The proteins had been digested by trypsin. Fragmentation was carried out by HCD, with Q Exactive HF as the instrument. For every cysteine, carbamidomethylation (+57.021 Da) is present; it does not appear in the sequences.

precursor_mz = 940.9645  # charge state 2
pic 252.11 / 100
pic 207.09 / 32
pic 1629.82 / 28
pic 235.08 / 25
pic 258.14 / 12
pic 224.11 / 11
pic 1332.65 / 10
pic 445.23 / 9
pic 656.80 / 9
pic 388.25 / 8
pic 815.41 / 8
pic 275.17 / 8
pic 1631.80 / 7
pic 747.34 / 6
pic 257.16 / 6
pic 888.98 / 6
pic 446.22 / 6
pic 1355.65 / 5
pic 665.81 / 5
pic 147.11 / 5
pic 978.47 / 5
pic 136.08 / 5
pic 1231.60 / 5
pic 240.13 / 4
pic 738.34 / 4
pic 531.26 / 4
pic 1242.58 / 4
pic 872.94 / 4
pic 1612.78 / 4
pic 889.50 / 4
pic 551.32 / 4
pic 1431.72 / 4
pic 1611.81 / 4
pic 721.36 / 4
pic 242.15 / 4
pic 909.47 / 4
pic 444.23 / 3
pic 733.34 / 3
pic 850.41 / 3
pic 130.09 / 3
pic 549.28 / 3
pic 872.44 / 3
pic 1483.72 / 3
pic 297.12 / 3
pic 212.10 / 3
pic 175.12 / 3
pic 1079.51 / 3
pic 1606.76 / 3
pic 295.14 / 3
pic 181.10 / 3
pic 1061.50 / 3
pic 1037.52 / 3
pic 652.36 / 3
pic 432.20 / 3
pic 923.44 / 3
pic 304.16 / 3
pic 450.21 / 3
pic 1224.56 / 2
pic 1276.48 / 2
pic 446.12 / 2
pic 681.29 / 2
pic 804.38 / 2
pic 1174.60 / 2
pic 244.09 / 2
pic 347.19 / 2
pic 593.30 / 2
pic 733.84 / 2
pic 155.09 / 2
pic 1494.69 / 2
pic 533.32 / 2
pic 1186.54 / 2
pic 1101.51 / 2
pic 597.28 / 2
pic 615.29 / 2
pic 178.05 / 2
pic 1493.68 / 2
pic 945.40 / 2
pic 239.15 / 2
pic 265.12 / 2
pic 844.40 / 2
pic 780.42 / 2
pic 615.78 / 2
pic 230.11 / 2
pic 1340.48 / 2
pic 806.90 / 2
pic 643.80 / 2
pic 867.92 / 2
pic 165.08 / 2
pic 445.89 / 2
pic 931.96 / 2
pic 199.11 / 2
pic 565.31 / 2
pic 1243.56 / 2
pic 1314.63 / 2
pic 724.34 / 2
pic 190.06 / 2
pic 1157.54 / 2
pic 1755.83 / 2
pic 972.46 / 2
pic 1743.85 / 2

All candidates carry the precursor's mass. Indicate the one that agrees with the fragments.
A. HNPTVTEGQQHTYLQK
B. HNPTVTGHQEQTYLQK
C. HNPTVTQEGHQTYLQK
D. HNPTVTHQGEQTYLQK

Choice B (HNPTVTGHQEQTYLQK). Matching the b and y ions to the spectrum gives 21 for A, 28 for B, 23 for C and 25 for D.

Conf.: 0.99
Peak assignments: b2 at 252.11; y14 at 1629.82; b2-NH3 at 235.08; y2-NH3 at 258.14; a2 at 224.11; y11 at 1332.65; b12-H2O²⁺ at 656.80; y3 at 388.25; y14²⁺ at 815.41; y2 at 275.17; b13²⁺ at 747.34; y2-H2O at 257.16; b12²⁺ at 665.81; y1 at 147.11; immonium Y at 136.08; y10 at 1231.60; b13-H2O²⁺ at 738.34; b5-H2O at 531.26; y15²⁺ isotope at 872.94; y14-NH3 at 1612.78; y4 at 551.32; y12 at 1431.72; y14-H2O at 1611.81; int LQ at 242.15; y7 at 909.47; y1-NH3 at 130.09; b5 at 549.28; y15²⁺ at 872.44; int NP at 212.10; b14 at 1606.76; int PT-H2O at 181.10; y8 at 1037.52; y5 at 652.36; b4-H2O at 432.20; b4 at 450.21; y9 at 1174.60; int PTVTGH at 593.30; b13 isotope at 1494.69; b10 at 1101.51; b11²⁺ at 615.29; b13 at 1493.68; int TY at 265.12; b8 at 844.40; y6 at 780.42; int QT at 230.11; y14-NH3²⁺ at 806.90; b15²⁺ at 867.92; precursor-H2O²⁺ at 931.96; int PT at 199.11; y11-H2O at 1314.63; y9-NH3 at 1157.54; b9 at 972.46; y15 at 1743.85